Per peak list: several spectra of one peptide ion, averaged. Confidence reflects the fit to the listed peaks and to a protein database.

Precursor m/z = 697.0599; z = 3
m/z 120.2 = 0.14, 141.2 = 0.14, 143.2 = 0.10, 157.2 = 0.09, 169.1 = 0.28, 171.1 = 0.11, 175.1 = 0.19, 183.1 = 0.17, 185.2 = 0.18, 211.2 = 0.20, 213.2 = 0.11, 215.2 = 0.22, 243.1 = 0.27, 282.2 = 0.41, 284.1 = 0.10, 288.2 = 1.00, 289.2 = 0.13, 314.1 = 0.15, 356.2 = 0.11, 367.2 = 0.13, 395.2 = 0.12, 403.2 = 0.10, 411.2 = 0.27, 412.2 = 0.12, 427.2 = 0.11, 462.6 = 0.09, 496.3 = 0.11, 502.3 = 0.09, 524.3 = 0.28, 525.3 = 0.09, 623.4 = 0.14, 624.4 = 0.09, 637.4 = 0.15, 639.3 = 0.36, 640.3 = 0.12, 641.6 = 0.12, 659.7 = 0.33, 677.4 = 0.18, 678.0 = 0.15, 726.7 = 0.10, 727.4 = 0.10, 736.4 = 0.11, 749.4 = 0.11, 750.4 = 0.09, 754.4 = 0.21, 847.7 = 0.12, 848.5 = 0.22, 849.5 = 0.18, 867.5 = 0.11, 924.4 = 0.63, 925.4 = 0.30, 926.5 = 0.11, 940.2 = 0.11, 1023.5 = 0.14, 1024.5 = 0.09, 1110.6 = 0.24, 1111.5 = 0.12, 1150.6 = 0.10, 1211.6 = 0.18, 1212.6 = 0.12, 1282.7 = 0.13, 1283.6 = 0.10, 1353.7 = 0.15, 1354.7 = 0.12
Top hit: LPALELVAATSVGLDHVDLR
Match confidence: confident, 99%
Next best: -
Chemical formula: C93H157N25O29 | Cleavages seen: 18 of 19 | Residues the ladder does not order: L1-P2
Marked peaks:
288.2 → y_2
924.4 → y_8
282.2 → b_3
639.3 → y_5
659.7 → y_19(3+) or b_14-18(2+)
925.4 → y_8 iso1
524.3 → b_5
1110.6 → y_10
754.4 → y_6
211.2 → b_2
175.1 → y_1
1211.6 → y_11
677.4 → y_13(2+)
183.1 → a_2
1353.7 → y_13
637.4 → b_6
1023.5 → y_9
1282.7 → y_12
1111.5 → y_10 iso1
1212.6 → y_11 iso1
395.2 → b_4
1354.7 → y_13 iso1
640.3 → y_5 iso1
867.5 → y_7
496.3 → a_5
940.2 → y_18(2+)
736.4 → b_7
1283.6 → y_12 iso1
726.7 → y_14(2+)
403.2 → y_3
525.3 → b_5 iso1
1024.5 → y_9 iso1
502.3 → y_4

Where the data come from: Sample: Zea mays. The data were collected using HCD fragmentation. The fragment scans are low resolution (about ±0.5 m/z).